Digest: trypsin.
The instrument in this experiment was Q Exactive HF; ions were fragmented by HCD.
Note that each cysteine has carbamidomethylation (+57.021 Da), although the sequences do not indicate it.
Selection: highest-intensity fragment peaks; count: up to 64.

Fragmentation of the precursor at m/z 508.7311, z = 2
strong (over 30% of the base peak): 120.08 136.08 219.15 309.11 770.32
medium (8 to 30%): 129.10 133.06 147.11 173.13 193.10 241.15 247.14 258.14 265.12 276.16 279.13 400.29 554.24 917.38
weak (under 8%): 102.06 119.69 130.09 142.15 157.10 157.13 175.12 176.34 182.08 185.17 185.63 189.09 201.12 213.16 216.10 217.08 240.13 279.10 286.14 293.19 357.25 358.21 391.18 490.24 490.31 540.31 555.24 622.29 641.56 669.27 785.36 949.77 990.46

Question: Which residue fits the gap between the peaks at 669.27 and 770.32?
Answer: With a residue mass of 101.05, threonine (T) matches the gap of 101.05.

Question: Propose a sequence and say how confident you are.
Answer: VFTDYN(+0.98)EK - confident

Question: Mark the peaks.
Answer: y1 +K (147.11), y2 +E (276.16), y3 +N(+0.98) (391.18), y4 +Y (554.24), y5 +D (669.27), y6 +T (770.32), y7 +F (917.38), b2 +VF (247.14), y1-H2O (129.10), y1-NH3 (130.09), y2-H2O (258.14), a2 (219.15), int(TD-CO) (189.09), int(TD) (217.08), int(DY) (279.10), Imm-E (102.06), Imm-F (120.08), Imm-Y (136.08)

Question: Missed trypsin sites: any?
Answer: No missed sites.